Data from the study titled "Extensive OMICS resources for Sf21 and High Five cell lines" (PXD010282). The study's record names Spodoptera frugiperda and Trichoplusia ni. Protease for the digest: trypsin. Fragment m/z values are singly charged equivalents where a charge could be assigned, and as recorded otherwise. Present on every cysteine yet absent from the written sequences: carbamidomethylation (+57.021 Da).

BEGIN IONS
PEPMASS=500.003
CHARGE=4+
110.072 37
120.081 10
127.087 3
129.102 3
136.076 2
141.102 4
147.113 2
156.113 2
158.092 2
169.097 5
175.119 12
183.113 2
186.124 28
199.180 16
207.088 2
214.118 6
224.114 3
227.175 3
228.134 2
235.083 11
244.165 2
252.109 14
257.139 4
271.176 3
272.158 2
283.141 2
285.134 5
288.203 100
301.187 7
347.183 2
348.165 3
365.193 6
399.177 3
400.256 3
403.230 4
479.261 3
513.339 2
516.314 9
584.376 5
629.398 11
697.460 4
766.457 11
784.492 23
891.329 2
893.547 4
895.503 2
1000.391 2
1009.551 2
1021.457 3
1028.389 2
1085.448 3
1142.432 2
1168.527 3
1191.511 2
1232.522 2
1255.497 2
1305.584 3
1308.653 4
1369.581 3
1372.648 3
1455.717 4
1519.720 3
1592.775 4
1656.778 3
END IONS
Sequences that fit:
- IINHFSEM[Oxidation]NEHIIDIR (confidence 99%)
Mods: oxidation on M8
Formula: C87H137N25O27S
Fragment ions:
mz,ion
175.119,y(1)
288.203,y(2)
403.230,y(3)
516.314,y(4)
629.398,y(5)
766.457,y(6)
895.503,y(7)
1009.551,y(8)
1372.648,y(11)
1519.720,y(12)
1656.778,y(13)
227.175,b(2)
158.092,y(1)-NH3
271.176,y(2)-NH3
1308.653,y(11)-CH4SO
1455.717,y(12)-CH4SO
1592.775,y(13)-CH4SO
199.180,a(2)
224.114,int. NH-CO
228.134,int. IN
252.109,int. NH
257.139,int. HF-CO
285.134,int. HF
365.193,int. INH
399.177,int. NHF
479.261,int. HIID
110.072,imm(H)
120.081,imm(F)